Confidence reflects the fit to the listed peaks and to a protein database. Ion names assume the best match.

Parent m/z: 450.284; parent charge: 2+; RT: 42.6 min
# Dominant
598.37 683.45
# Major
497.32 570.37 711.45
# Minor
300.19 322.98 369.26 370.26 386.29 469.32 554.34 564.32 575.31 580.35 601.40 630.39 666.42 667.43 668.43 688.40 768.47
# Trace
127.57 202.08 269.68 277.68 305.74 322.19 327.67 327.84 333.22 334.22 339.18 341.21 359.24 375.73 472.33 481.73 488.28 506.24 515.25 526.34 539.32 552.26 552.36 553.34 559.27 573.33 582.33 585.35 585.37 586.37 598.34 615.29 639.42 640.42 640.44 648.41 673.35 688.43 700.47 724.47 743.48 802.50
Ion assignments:
ion	m/z
b3+ +RVL	369.26
b4+ +Q	497.32
b5+ +T	598.37
b6+ +I	711.45
b7+ +G	768.47
b5-H2O+	580.35
b7-H2O++	375.73
a4+	469.32
a5+	570.37
a6+	683.45
Sequence: RVLQTIGI
Estimated confidence: 99%
Calculated mass: 898.5600 Da
Bonds covered: 5 of 7
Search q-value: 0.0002
Protein: Importin-9 (IPO9, Q96P70)
Residues: 1034-1041
Species: Homo sapiens
Precursor neutral mass: 898.553 Da
Stretches of unproven order: R1-L3

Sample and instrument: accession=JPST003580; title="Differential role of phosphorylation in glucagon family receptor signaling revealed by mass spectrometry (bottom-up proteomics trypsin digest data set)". The sample derives from Homo sapiens. Sample details: strain: FreeStyle 293-F; material: cells; treatment: vehicle (DMSO); time: 10 min. Proteins were proteolysed with trypsin.